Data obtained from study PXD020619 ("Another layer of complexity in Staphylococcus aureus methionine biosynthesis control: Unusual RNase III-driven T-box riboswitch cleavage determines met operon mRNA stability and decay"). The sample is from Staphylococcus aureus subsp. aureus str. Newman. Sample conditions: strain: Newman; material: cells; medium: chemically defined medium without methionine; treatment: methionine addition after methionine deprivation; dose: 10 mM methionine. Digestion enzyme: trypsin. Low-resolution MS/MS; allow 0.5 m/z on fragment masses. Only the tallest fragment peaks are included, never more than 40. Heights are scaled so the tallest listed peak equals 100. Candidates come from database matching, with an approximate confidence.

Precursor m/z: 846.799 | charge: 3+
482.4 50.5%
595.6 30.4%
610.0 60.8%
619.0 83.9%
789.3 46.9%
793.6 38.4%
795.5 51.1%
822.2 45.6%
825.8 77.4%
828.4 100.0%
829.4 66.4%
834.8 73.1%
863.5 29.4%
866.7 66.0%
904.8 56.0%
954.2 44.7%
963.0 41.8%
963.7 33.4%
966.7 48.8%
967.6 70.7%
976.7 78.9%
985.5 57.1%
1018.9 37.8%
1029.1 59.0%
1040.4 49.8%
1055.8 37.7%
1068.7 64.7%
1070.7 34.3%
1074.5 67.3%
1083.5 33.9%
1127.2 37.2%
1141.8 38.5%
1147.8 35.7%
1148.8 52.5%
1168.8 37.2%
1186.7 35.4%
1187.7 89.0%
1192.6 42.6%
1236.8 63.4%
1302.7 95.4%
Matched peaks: 482.4 is y4; 595.6 is y5; 795.5 is y7; 866.7 is y8; 967.6 is y9; 1068.7 is y10; 1236.8 is y12; 619.0 is y12++; 963.0 is y19++; 1074.5 is b10; 1187.7 is b11; 1302.7 is b12; 1029.1 is b20++; 1192.6 is b23++; 985.5 is b9-H2O; 863.5 is b17-H2O++; 1070.7 is b21-H2O++; 1127.2 is b22-H2O++
Assignment: ILLC[Carbamidomethyl]DEATSALDPATTASILTLLK[Label:13C(6)15N(2)]
Assignment confidence: 90%
Runners-up: nothing close
Chemical formula: C105[13C]6H192N24[15N]2O38S
Backbone bonds with an ion: 11 of 23
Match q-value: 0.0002
Protein: Methionine import ATP-binding protein MetN 1 (metN1, Q99WE1)
Taxon: Staphylococcus aureus